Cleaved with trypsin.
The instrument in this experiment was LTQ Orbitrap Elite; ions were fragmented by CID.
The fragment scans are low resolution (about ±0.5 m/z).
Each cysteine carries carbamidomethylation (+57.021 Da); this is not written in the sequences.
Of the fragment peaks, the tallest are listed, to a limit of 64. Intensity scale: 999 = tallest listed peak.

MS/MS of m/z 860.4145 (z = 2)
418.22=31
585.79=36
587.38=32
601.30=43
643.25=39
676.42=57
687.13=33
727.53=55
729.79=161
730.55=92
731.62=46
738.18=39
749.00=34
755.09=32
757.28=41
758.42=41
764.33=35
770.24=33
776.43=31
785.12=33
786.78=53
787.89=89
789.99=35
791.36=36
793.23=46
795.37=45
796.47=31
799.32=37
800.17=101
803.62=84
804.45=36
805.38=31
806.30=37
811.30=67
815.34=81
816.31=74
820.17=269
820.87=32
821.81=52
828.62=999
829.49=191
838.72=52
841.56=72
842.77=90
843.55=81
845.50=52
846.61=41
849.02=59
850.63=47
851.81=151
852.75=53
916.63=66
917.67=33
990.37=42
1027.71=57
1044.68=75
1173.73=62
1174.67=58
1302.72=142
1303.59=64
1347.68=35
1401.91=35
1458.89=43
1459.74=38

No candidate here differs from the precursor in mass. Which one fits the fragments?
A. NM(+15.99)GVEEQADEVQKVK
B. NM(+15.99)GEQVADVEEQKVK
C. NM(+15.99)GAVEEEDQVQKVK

Candidate A: NM(+15.99)GVEEQADEVQKVK.

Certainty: 99%
Peak assignments: b4+ 418.22, y10++ 587.38, b6+ 676.42, y6+ 730.55, y6+ isotope 731.62, a7+ 776.43, y14++ 803.62, b7+ 804.45, y7-NH3+ 828.62, y7-NH3+ isotope 829.49, y7+ 845.50, parent-H2O++ 851.81, y8+ 916.63, y8+ isotope 917.67, y9-NH3+ 1027.71, y9+ 1044.68, y10+ 1173.73, y10+ isotope 1174.67, y11+ 1302.72, y11+ isotope 1303.59, y12+ 1401.91, y13+ 1458.89, y13+ isotope 1459.74